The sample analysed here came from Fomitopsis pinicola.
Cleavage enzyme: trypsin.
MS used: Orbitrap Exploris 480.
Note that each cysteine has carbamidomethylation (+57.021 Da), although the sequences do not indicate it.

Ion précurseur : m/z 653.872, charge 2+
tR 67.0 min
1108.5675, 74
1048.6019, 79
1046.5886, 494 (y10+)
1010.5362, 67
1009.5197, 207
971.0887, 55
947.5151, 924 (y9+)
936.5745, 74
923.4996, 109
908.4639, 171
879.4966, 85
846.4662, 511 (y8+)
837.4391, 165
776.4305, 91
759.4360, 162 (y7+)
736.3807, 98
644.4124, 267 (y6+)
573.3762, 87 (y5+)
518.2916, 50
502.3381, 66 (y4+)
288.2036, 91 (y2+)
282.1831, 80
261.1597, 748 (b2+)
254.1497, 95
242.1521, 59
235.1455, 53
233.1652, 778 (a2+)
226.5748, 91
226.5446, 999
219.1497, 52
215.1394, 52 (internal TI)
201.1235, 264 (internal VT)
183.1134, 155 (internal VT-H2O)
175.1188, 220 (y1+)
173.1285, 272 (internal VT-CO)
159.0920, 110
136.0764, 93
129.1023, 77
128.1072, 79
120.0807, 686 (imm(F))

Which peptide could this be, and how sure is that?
{"LFVTSDAATIIR": 0.99}

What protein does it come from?
CCT-theta (DAEQUDRAFT_705520, A0A165SRB1, Daedalea quercina), residues 62 to 73; the same sequence is also encoded elsewhere (other genes: 1).

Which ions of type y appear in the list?
y1, y2, y4, y5, y6, y7, y8, y9 and y10.

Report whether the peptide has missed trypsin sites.
The peptide contains none.

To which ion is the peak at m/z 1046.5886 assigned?
The signal at m/z 1046.5886 corresponds to y10+, namely the last 10 residues (VTSDAATIIR), charge 1+.